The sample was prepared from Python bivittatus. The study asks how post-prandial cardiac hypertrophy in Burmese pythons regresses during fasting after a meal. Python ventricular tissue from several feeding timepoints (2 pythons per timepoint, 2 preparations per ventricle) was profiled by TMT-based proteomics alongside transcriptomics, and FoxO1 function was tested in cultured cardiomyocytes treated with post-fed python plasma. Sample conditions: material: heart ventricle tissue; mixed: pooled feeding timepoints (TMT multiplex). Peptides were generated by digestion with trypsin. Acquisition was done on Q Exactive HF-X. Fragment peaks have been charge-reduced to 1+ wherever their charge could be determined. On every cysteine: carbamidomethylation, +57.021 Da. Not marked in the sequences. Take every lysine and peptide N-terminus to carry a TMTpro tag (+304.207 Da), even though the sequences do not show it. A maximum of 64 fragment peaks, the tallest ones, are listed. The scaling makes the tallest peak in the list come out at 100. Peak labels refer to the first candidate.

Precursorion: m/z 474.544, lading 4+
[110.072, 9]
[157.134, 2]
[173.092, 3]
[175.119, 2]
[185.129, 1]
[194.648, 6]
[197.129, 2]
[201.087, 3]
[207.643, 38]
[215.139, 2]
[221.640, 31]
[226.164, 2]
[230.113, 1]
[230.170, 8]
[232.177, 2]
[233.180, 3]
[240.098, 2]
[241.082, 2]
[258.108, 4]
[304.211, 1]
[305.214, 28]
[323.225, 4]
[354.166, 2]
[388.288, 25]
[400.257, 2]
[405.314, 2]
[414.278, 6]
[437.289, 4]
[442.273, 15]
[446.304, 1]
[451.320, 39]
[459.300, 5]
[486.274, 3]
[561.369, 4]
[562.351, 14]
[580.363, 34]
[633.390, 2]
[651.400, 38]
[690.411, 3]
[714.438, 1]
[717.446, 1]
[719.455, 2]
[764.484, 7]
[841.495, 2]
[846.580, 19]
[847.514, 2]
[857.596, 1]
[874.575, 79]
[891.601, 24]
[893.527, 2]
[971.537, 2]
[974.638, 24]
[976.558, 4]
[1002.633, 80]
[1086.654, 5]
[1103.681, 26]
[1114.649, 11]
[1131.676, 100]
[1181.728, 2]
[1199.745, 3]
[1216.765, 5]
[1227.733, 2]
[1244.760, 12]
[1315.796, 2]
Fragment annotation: 451.32: y1 +K, 226.16: y1^2, 580.36: y2 +E, 651.40: y3 +A, 764.48: y4 +L, 893.53: y5 +E, 442.27: b1 +H, 221.64: b1^2, 874.58: b2 +K, 1002.63: b3 +Q, 1131.68: b4 +E, 1244.76: b5 +L, 1315.80: b6 +A, 562.35: y2-18, 633.39: y3-18, 1114.65: b4-17, 1227.73: b5-17, 414.28: a1, 846.58: a2, 974.64: a3, 1103.68: a4, 1216.77: a5, 157.13: internal-LA-28, 173.09: internal-AE-28, 185.13: internal-LA, 201.09: internal-AE, 230.11: internal-QE-28, 240.10: internal-QE-18, 258.11: internal-QE, 561.37: internal-KQ, 690.41: internal-KQE, 110.07: imm H, 305.21: tag ion
Proposed sequence: HKQELAEK, 0.99
Modifications: only the fixed ones
Molecular formula: C66[13C]21H146N16[15N]6O23
Share of listed intensity explained: 79%
Bond coverage: 7 of 7
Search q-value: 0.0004
Protein's organism: Python bivittatus
Observed mass: 1894.147 Da
Order not fixed by the main ion series: none